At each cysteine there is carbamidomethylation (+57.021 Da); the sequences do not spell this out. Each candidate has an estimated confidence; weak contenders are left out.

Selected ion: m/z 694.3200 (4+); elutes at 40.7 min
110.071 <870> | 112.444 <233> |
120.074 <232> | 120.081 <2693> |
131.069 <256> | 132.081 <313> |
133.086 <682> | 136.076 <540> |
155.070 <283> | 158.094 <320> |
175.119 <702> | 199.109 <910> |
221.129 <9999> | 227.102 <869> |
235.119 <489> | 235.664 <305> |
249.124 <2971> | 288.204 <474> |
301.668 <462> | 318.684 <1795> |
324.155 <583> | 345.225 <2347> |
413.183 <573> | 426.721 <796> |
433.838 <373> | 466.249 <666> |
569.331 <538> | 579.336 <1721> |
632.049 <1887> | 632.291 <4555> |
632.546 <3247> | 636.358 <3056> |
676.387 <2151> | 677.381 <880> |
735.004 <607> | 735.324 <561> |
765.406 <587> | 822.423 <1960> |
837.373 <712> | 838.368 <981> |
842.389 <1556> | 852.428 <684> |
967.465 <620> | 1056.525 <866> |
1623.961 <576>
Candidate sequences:
1. TFPPEWAQ[+0.9840]LPHHDSYDSEGPHGLR [75%]
2. TFPPEWAQLPHHDSYDSEGPHGLR isolated at M+1 [15%]
A deamidated peptide is hard to tell from a heavier isotope of the unmodified one.
Protein: Gamma-glutamylaminecyclotransferase (GGACT, Q9BVM4)
Position in protein: 123-146
Matched peaks (first sequence): 221.129 -> a2+; 632.291 -> y22++++; 632.546 -> y22++++ isotope; 636.358 -> y6+; 249.124 -> b2+; 120.081 -> imm. F; 345.225 -> y3+; 318.684 -> y6++; 579.336 -> y5+; 199.109 -> int(PE-CO); 110.071 -> imm. H; 227.102 -> int(PE); 426.721 -> y8++; 175.119 -> y1+; 852.428 -> y8+; 967.465 -> y9+; 735.004 -> y19+++; 765.406 -> y7+; 324.155 -> int(PPE); 413.183 -> int(PEW); 735.324 -> y13++; 136.076 -> imm. Y; 235.119 -> int(PH); 288.204 -> y2+; 158.094 -> y1-NH3+

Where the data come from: This sample is of Homo sapiens origin. Precursor fragmentation: HCD.